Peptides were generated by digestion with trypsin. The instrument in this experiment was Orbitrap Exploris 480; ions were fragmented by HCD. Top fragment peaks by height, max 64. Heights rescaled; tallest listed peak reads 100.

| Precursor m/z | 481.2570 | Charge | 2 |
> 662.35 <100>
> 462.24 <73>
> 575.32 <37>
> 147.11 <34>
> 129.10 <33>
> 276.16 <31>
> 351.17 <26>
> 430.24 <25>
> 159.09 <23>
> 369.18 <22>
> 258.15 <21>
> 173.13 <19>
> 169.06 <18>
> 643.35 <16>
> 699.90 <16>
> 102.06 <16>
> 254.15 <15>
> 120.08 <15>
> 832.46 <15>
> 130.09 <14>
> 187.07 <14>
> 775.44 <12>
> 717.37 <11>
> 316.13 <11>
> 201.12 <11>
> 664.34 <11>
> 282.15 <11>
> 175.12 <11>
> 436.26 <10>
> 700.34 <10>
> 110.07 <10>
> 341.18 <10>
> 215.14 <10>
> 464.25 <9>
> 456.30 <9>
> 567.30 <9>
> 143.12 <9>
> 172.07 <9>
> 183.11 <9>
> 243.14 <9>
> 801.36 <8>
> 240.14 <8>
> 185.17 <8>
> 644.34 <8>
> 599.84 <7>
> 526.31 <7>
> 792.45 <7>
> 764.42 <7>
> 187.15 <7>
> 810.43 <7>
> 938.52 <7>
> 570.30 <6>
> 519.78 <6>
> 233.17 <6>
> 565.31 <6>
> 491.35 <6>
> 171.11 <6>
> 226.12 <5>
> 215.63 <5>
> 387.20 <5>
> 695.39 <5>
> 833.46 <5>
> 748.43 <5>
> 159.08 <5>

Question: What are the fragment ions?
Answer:
* 147.11 = y1
* 276.16 = y2
* 462.24 = y3
* 575.32 = y4
* 662.35 = y5
* 775.44 = y6
* 832.46 = y7
* 187.07 = b2
* 129.10 = y1-H2O
* 130.09 = y1-NH3
* 258.15 = y2-H2O
* 644.34 = y5-H2O
* 169.06 = b2-H2O
* 282.15 = b3-H2O
* 369.18 = b4-H2O
* 102.06 = a1
* 159.08 = a2
* 143.12 = int(GL-CO)
* 171.11 = int(GL)
* 173.13 = int(LS-CO)
* 183.11 = int(LS-H2O)
* 201.12 = int(LS)
* 316.13 = int(WE)
* 387.20 = int(SLW)
* 159.09 = immonium W

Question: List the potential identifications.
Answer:
* EGLSLWEK (very strong, 99%)

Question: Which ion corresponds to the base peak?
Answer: The annotation at m/z 662.35 is y5, which stands for the last 5 residues (SLWEK), charge 1+.

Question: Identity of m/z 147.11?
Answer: m/z 147.11 is due to y1, that is, the last residue (K), charge 1+.

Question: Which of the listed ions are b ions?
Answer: b2.

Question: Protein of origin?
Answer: DUF948 domain-containing protein (DEACI_0705, A0A8S0XAL3), residues 100 to 107.